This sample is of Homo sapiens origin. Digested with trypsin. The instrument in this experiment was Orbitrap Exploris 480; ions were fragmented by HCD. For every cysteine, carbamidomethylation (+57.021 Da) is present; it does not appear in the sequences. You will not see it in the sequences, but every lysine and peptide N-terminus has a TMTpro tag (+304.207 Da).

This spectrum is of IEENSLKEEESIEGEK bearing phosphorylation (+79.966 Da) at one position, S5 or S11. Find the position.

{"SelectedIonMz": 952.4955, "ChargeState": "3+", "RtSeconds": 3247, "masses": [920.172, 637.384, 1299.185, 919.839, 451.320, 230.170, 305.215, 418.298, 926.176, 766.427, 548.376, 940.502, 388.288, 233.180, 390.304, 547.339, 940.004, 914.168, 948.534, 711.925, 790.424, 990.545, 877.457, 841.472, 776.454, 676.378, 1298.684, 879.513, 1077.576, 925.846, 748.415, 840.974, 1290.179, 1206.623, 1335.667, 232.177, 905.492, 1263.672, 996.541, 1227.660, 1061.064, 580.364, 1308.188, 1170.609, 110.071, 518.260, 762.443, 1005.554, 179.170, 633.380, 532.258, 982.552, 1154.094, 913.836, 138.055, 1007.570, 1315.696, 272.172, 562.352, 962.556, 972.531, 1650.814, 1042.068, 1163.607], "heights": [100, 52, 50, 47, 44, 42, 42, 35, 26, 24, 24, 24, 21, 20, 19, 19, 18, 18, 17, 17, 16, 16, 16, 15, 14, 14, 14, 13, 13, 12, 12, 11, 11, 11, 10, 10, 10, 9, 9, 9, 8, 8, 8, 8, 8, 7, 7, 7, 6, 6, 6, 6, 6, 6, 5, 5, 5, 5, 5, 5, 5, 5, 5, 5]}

With the modification at S11, the peptide reads IEENSLKEEES(ph)IEGEK. Placement on S11 fits b7^2+ at 711.925, b5 at 877.457 and b6 at 990.545; placement on S5 does not.

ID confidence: high, 99%
What each peak is:
  451.320 y1
  580.364 y2
  637.384 y3
  766.427 y4
  879.513 y5
  418.298 b1
  547.339 b2
  676.378 b3
  790.424 b4
  877.457 b5
  990.545 b6
  711.925 b7^2+
  776.454 b8^2+
  840.974 b9^2+
  905.492 b10^2+
  562.352 y2-H2O
  748.415 y4-H2O
  948.534 y6-H3PO4
  1077.576 y7-H3PO4
  1206.623 y8-H3PO4
  1335.667 y9-H3PO4
  1170.609 y15-H3PO4^2+
  972.531 b6-H2O
  940.004 b11-H3PO4^2+
  996.541 b12-H3PO4^2+
  1061.064 b13-H3PO4^2+
  1154.094 b15-H3PO4^2+
  390.304 a1
  919.839 precursor-H3PO4^3+
  305.215 cleaved tag
  841.472 b9^2+ iso1
  920.172 precursor-H3PO4^3+ iso1
  940.502 b11-H3PO4^2+ iso1